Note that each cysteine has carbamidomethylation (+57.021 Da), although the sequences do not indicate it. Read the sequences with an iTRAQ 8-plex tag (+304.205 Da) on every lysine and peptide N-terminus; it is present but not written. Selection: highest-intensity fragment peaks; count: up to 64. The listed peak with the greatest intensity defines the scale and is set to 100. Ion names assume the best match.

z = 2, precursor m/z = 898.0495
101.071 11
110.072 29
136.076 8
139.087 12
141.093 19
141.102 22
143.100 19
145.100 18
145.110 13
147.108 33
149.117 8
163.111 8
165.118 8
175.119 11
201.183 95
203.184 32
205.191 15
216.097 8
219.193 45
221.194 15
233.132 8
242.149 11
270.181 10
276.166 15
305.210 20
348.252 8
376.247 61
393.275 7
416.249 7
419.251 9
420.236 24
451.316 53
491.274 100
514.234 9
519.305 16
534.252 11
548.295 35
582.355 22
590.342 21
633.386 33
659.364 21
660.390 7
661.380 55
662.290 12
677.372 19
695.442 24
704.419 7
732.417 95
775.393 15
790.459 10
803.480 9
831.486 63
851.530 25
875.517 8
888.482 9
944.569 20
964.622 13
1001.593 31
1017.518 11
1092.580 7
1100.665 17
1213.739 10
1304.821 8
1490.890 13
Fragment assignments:
m/z 451.32: y1 +K
m/z 582.36: y2 +M
m/z 695.44: y3 +L
m/z 851.53: y5 +GV
m/z 964.62: y6 +I
m/z 1304.82: y10
m/z 376.25: b1 +A
m/z 491.27: b2 +D
m/z 548.30: b3 +G
m/z 661.38: b4 +L
m/z 732.42: b5 +A
m/z 831.49: b6 +V
m/z 944.57: b7 +I
m/z 1001.59: b8 +G
m/z 1100.67: b9 +V
m/z 1213.74: b10 +L
m/z 348.25: a1
m/z 633.39: a4
m/z 704.42: a5
m/z 242.15: internal-GLA
m/z 270.18: internal-VIG
m/z 305.21: whole tag
Proposed peptides:
  ADGLAVIGVLMK	0.99
Mods: only the fixed ones
Elemental formula: C67[13C]14H143N19[15N]2O21S
Cleavages seen: 11 of 11
Source protein: Carbonic anhydrase 1 (CA1, P00915)
Taxon: Homo sapiens
Observed mass: 1794.084 Da

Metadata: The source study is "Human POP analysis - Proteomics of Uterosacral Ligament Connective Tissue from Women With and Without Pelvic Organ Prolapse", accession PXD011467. This sample is of Homo sapiens origin. Experimental condition: material: uterosacral ligament connective tissue. The digestion used trypsin. MS used: Q Exactive.